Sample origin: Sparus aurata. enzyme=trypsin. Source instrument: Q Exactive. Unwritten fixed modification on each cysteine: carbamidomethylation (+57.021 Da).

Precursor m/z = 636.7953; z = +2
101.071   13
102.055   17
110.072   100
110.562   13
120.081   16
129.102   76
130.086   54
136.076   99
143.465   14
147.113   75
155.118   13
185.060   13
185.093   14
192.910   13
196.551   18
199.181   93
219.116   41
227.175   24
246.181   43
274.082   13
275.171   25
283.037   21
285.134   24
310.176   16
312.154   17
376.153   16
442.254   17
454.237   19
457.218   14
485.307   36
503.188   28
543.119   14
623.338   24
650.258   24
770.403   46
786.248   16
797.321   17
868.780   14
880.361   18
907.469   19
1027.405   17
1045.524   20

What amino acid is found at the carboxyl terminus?
K, lysine.

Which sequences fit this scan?
DSYHFFTEVK
Assignment confidence: 90%
Competing matches: none in contention

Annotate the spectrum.
147.113,y1
246.181,y2
623.338,y5
770.403,y6
907.469,y7
454.237,y7 2+
503.188,b4
650.258,b5
797.321,b6
1027.405,b8
129.102,y1-H2O
130.086,y1-NH3
880.361,b7-H2O
285.134,int(HF)
102.055,immonium E
110.072,immonium H
120.081,immonium F
136.076,immonium Y

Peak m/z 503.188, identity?
m/z 503.188 represents b4, namely the first 4 residues (DSYH), charge 1+.

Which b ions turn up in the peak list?
b4, b5, b6 and b8.